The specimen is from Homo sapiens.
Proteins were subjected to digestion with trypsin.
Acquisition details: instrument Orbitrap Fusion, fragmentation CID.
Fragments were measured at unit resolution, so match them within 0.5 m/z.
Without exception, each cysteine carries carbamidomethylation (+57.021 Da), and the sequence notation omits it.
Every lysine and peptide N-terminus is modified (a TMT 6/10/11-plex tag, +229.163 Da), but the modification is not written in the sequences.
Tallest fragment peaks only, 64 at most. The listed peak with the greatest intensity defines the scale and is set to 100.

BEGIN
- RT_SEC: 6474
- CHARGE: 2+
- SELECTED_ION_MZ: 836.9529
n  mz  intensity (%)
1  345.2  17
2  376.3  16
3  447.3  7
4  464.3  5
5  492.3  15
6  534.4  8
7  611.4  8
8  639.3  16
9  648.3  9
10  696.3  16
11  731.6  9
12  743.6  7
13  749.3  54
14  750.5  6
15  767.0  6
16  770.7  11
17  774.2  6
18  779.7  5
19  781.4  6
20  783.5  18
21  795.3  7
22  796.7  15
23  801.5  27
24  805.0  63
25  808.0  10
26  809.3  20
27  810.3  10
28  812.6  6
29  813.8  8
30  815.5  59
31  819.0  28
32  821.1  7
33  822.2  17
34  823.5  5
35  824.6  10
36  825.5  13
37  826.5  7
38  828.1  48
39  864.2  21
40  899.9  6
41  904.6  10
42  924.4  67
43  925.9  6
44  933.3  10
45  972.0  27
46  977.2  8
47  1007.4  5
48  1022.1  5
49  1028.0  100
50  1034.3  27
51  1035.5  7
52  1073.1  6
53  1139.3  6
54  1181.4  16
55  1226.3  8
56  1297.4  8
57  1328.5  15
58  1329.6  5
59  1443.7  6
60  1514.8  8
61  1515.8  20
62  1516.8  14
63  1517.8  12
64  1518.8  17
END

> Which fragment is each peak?
b1 at 345.2; y1 at 376.3; y2 at 447.3; a2 at 464.3; b2 at 492.3; y3 at 534.4; a3 at 611.4; b3 at 639.3; y4 at 648.3; b4 at 696.3; y5 at 749.3; y5 M+1 at 750.5; a5 at 781.4; b5 at 809.3; b5 M+1 at 810.3; prec-H2O 2+ at 828.1; y6 at 864.2; b6 at 924.4; y7 at 977.2; b7-H2O at 1007.4; y8 at 1034.3; b8 at 1139.3; y9 at 1181.4; b9 at 1226.3; b10 at 1297.4; y10 at 1328.5; y10 M+1 at 1329.6

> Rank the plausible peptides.
#1 DFFGLDTNSAK 0.99

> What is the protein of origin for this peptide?
FMR1-interacting protein NUFIP1 (NUFIP1, Q9UHK0), residues 481 to 491.

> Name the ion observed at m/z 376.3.
The signal at m/z 376.3 corresponds to y1, namely the last residue (K), charge 1+.

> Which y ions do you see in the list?
y1, y2, y3, y4, y5, y6, y7, y8, y9 and y10.